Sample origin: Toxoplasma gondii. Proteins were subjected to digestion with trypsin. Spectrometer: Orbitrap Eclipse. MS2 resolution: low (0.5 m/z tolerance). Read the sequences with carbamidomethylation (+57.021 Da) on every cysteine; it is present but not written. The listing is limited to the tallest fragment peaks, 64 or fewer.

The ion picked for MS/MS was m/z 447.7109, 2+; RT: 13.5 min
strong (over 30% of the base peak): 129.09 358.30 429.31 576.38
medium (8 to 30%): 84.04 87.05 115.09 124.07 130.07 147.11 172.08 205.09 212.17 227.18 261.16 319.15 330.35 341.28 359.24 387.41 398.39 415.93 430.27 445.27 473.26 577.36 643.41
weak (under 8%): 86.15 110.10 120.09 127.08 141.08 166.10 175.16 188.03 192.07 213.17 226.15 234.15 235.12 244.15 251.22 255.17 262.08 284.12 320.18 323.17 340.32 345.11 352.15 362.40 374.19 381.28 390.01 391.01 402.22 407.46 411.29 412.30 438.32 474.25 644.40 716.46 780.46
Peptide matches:
- GGGM(ox)FAPNK - 99%
Mods: oxidation on M4 | Explained intensity: 52% | From protein: Ribosomal protein RPL4 (RPL4, S8ESF3) | Location: 130-138 | Precursor neutral mass: 893.407 Da | Residues whose order the peaks leave open: none
Fragment annotation:
87.05 → a(2)
115.09 → b(2)
120.09 → Imm-F
129.09 → y(1)-H2O
147.11 → y(1)
172.08 → b(3)
244.15 → y(2)-NH3
261.16 → y(2)
319.15 → b(4)
340.32 → y(3)-H2O
341.28 → y(3)-NH3
358.30 → y(3)
359.24 → y(3) 13C
411.29 → y(4)-H2O
429.31 → y(4)
430.27 → y(4) 13C
576.38 → y(5)
577.36 → y(5) 13C
780.46 → y(7)